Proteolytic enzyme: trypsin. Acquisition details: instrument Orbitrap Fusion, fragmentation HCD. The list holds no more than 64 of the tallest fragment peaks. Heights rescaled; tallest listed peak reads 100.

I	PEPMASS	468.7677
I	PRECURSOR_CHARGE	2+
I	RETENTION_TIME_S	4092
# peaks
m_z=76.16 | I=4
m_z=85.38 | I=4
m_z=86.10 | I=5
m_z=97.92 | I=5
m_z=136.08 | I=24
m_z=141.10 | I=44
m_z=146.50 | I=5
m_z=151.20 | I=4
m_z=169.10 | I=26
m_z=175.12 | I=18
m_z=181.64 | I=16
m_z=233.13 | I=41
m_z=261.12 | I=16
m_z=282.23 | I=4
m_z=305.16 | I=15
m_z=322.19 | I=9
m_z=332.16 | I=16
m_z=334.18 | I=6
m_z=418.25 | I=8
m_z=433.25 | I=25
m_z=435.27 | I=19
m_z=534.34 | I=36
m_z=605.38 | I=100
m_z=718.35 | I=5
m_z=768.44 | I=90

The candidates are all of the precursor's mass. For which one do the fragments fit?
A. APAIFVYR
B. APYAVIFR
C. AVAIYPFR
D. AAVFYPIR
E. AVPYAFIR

B: APYAVIFR.

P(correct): 99%
Marked peaks: 86.10 is imm. L/I | 136.08 is imm. Y | 141.10 is a2 | 169.10 is b2 | 175.12 is y1 | 233.13 is PY-28 internal | 261.12 is PY internal | 305.16 is y2-17 | 322.19 is y2 | 332.16 is b3 | 334.18 is YAV internal | 418.25 is y3-17 | 433.25 is y7(2+) | 435.27 is y3 | 534.34 is y4 | 605.38 is y5 | 768.44 is y6